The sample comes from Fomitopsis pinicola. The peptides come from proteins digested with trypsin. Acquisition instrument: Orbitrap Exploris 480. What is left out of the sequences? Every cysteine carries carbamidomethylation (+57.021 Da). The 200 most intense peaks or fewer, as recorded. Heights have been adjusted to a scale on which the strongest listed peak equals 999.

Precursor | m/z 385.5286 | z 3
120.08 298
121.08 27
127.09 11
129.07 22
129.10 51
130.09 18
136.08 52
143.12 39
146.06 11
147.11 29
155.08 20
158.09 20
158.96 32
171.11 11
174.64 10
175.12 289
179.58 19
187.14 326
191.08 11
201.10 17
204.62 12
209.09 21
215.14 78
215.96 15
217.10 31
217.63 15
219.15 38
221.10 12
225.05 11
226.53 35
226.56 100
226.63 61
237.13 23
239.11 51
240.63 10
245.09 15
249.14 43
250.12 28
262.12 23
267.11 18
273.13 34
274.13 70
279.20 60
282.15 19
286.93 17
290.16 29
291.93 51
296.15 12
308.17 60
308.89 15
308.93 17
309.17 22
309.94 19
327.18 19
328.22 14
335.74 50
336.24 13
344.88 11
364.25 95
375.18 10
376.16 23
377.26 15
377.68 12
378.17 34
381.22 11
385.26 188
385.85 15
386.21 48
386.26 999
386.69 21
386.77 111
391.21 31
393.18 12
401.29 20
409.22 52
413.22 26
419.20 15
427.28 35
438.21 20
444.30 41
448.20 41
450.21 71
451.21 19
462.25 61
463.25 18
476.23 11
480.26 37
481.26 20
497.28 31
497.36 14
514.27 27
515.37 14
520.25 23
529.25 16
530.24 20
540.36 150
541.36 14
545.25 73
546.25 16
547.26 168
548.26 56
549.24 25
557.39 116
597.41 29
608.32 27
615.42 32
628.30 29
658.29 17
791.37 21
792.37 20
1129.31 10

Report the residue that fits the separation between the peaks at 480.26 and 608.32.
The two peaks differ by 128.06; this matches glutamine (Q), residue mass 128.06.

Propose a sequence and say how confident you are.
- AVHTAQPGW(+31.99)R 90%

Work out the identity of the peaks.
175.12 = y1, 393.18 = y2, 450.21 = y3, 547.26 = y4, 274.13 = y4 2+, 171.11 = b2, 308.17 = b3, 409.22 = b4, 480.26 = b5, 240.63 = b5 2+, 608.32 = b6, 158.09 = y1-NH3, 375.18 = y2-H2O, 376.16 = y2-NH3, 217.10 = y3-NH3 2+, 529.25 = y4-H2O, 530.24 = y4-NH3, 658.29 = y5-NH3, 290.16 = b3-H2O, 391.21 = b4-H2O, 462.25 = b5-H2O, 296.15 = b6-NH3 2+, 143.12 = a2, 381.22 = a4, 438.21 = HTAQ internal, 451.21 = y3 isotope, 463.25 = b5-H2O isotope, 481.26 = b5 isotope, 548.26 = y4 isotope